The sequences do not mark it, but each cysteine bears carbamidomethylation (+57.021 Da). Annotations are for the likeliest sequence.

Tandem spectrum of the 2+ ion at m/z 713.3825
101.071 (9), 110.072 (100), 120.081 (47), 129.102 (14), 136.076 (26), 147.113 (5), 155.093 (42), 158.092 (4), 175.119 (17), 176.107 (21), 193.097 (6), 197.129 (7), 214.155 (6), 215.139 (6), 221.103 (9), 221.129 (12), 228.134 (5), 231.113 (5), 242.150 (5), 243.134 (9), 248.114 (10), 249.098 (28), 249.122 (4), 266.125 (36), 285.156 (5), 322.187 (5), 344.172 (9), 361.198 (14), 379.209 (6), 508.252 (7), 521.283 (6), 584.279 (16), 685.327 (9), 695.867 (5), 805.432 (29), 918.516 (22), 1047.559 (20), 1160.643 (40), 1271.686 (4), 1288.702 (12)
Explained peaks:
  101.07 imm(Q)
  110.07 imm(H)
  120.08 imm(F)
  158.09 y1-NH3
  175.12 y1
  214.16 int QL-CO
  215.14 int LE-CO
  228.13 int NI
  242.15 int QL
  243.13 int LE
  248.11 b2-H2O
  249.10 b2-NH3
  266.13 b2
  285.16 int IGN
  322.19 y2
  361.20 b3-H2O
  379.21 b3
  508.25 b4
  521.28 y4
  805.43 y7
  918.52 y8
  1047.56 y9
  1160.64 y10
  1271.69 y11-NH3
  1288.70 y11
Rank 1: HQLEIGNIAQFR
How sure: 0.99
PTMs: none
Chemical formula: C63H100N20O18
Mass error: -1.4 ppm
Explained intensity: 70%
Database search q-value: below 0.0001
Protein: Small ribosomal subunit biogenesis GTPase RsgA (rsgA, P67681)
Position in protein: 262-273
Neutral mass: 1424.750 Da
Residues the ladder does not order: G6-I8, A9-Q10

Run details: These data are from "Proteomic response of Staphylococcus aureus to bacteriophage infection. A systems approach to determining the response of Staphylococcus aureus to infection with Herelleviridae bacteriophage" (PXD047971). organism=Staphylococcus aureus. Conditions of this sample: strain: SA191REV (sequence type 239); material: cells; medium: LB. Proteins were digested with trypsin. Mass spectrometer used: Q Exactive HF.